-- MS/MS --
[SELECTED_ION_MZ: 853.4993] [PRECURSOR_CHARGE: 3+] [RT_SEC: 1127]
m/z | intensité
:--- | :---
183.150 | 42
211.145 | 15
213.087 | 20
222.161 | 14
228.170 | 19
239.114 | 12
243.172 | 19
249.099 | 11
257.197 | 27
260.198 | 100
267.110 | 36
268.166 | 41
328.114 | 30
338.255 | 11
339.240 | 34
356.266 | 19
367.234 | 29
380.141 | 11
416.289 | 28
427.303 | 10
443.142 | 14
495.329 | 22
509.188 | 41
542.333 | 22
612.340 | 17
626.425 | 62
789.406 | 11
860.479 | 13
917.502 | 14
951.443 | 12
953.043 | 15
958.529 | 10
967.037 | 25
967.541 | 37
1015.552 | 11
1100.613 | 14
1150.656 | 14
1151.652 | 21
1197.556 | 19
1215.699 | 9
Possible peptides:
  KKVADKQIRIEGHTDNVPIGVKL (prob. 99%)
Precursor error: +2.2 ppm; Explained intensity: 72%; Neutral mass: 2557.476 Da; Order not fixed by the main ion series: K6-D15, K22-L23
Fragment ions: 183.15 -> int(PI-CO), 211.15 -> int(PI), 228.17 -> int(KV), 239.11 -> int(HT), 243.17 -> y2-NH3, 257.20 -> b2, 260.20 -> y2, 268.17 -> int(PIG), 338.26 -> b3-H2O, 339.24 -> b3-NH3, 356.27 -> b3, 367.23 -> int(VPIG), 416.29 -> y4, 427.30 -> b4, 495.33 -> int(PIGVK), 542.33 -> b5, 626.43 -> y6, 860.48 -> b15(2+), 917.50 -> b16(2+), 958.53 -> b17-NH3(2+), 967.04 -> b17(2+), 967.54 -> b17(2+) isotope, 1015.55 -> b18(2+), 1100.61 -> b20(2+), 1151.65 -> y21(2+), 1215.70 -> y22(2+)

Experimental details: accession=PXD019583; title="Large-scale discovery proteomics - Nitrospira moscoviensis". Species sampled: Nitrospira moscoviensis. Recorded for this sample: strain: M-1; genome: NZ_CP011801.1; material: cells; medium: NOB mineral salts medium with nitrite; setting: membrane bioreactor, steady state; extract: membrane protein fraction (DDM solubilised). The peptides result from digestion with chymotrypsin. The instrument was Q Exactive.